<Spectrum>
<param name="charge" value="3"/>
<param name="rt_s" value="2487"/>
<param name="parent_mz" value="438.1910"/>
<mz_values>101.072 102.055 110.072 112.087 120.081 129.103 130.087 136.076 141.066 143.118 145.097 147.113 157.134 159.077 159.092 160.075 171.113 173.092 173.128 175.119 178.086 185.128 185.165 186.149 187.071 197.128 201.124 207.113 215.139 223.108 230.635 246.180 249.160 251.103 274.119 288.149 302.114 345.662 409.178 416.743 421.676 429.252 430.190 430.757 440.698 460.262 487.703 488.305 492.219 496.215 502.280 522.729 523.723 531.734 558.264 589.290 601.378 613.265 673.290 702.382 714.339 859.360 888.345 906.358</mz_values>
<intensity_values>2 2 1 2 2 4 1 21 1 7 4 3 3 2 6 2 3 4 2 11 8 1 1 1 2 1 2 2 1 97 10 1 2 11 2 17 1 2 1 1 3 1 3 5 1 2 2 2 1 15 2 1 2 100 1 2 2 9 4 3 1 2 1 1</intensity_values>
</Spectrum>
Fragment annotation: y1 at 175.12 | y3 at 460.26 | y3 2+ at 230.64 | y4 2+ at 288.15 | y5 2+ at 345.66 | y7 2+ at 496.22 | y8 2+ at 531.73 | y9 2+ at 613.27 | y9 3+ at 409.18 | b2 at 251.10 | y4-NH3 at 558.26 | y5-NH3 at 673.29 | y6-NH3 2+ at 430.19 | y7-NH3 2+ at 487.70 | y8-H2O 2+ at 522.73 | a2 at 223.11 | int AD-CO at 159.08 | int AD at 187.07 | int DW-CO at 274.12 | int DW at 302.11 | imm E at 102.06 | imm R-NH3 at 112.09 | imm Y at 136.08 | imm W at 159.09
Peptide call: SYADWDDRER, probability 99%
PTMs: none
Mass error: +2.4 ppm
Matched intensity: 78%
Protein's organism: Pristionchus pacificus
Neutral mass: 1311.551 Da
Order taken from the database: D4-W5, R8-E9

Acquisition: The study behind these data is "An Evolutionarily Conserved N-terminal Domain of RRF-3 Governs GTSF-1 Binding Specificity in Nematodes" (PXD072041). Organisms in this study: Caenorhabditis briggsae and Pristionchus pacificus. Sample details: material: whole animals (gravid adults); genotype: wild type; treatment: IgG control (rabbit IgG); time: adult; extract: immunoprecipitation. The digestion used trypsin. The instrument in this experiment was Q Exactive Plus; ions were fragmented by HCD.